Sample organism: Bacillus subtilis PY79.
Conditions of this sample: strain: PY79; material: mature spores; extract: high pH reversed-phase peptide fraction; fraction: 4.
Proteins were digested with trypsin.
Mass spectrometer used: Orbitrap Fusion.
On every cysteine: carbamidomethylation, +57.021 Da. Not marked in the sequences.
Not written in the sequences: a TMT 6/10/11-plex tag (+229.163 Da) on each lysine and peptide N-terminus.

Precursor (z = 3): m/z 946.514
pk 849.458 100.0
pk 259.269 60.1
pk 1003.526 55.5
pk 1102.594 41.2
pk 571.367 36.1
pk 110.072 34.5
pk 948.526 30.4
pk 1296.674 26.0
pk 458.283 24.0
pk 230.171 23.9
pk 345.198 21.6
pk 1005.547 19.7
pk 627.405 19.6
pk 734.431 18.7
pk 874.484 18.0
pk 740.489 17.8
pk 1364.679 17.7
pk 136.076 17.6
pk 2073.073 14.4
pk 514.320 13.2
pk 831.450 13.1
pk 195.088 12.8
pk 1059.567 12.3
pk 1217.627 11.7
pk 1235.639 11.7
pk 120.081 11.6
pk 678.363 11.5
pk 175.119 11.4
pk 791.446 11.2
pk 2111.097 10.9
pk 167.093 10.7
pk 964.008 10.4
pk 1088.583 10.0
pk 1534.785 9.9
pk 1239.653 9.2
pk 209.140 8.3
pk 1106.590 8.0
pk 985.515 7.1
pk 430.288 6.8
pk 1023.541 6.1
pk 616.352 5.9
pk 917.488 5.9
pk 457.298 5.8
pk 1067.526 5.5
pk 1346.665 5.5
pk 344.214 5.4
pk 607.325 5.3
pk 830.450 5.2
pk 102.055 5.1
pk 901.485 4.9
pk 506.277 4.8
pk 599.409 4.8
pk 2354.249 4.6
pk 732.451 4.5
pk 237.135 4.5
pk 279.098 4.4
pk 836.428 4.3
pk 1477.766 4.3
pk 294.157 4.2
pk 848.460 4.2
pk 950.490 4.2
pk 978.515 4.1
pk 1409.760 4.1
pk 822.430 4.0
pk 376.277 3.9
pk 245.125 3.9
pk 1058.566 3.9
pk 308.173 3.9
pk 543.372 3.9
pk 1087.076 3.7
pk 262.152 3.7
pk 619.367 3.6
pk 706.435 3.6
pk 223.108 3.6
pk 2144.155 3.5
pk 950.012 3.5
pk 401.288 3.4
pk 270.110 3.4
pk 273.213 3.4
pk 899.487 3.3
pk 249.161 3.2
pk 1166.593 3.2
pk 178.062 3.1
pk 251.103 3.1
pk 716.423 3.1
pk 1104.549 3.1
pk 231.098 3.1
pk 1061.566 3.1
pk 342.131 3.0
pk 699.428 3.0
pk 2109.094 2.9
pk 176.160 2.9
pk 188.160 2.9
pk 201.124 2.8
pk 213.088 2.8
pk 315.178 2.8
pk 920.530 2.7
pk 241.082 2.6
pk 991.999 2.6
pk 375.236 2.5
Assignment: NLGILPEDEDDKEFVISYLGL (confidence 90%)
Molecular formula: C124[13C]8H207N25[15N]2O41
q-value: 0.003
Taxon: Bacillus subtilis
Measured neutral mass: 2836.520 Da
Order not shown by the fragments: P6-K12, F14-V15, I16-L21
Peak annotations:
b(1) 344.214
b(2) 457.298
b(3) 514.320
b(4) 627.405
b(5) 740.489
b(12)++ 899.487
b(13)++ 964.008
b(15)++ 1087.076
y(15)-H2O++ 991.999
a(4) 599.409
imm E 102.055
imm F 120.081
imm Y 136.076
tag ion 230.171